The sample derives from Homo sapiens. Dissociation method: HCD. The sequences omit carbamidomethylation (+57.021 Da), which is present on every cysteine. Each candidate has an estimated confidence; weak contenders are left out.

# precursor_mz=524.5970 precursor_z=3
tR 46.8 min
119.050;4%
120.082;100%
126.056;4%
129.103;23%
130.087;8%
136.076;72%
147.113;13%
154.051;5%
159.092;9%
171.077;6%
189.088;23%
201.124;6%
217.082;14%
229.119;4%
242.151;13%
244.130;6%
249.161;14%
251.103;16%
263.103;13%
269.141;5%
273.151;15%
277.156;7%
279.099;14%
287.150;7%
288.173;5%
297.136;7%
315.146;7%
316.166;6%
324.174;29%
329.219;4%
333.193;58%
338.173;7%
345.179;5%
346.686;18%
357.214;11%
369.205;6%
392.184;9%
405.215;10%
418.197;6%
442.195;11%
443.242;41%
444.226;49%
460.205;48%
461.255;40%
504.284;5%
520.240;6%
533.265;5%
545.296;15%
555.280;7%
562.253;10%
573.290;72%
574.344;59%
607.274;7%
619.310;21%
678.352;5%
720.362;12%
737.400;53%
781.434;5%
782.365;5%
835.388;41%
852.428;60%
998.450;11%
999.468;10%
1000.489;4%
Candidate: SEKDIFDYIQWK (confidence 99%)
PTMs: none; Chemical formula: C74H106N16O22; Monoisotopic mass: 1570.7668 Da; Protein: DNA polymerase beta (POLB, P06746); Residues: 315-326; Measured neutral mass: 1570.769 Da; Stretches of unproven order: S1-E2
Annotated peaks: 147.113 y_1; 333.193 y_2; 461.255 y_3; 737.400 y_5; 369.205 y_5^2+; 852.428 y_6; 678.352 y_10^2+; 217.082 b_2; 345.179 b_3; 460.205 b_4; 573.290 b_5; 287.150 b_5^2+; 720.362 b_6; 835.388 b_7; 418.197 b_7^2+; 998.450 b_8; 129.103 y_1-H2O; 130.087 y_1-NH3; 316.166 y_2-NH3; 443.242 y_3-H2O; 444.226 y_3-NH3; 442.195 b_4-H2O; 555.280 b_5-H2O; 189.088 a_2; 545.296 a_5; 201.124 internal-DI-CO; 229.119 internal-DI; 242.151 internal-IQ; 244.130 internal-KD; 249.161 internal-YI-CO; 251.103 internal-DY-CO; 263.103 internal-FD; 277.156 internal-YI; 279.099 internal-DY; 315.146 internal-QW; 357.214 internal-KDI; 392.184 internal-DYI; 405.215 internal-YIQ; 504.284 internal-KDIF; 520.240 internal-DYIQ; 120.082 imm. F; 136.076 imm. Y; 159.092 imm. W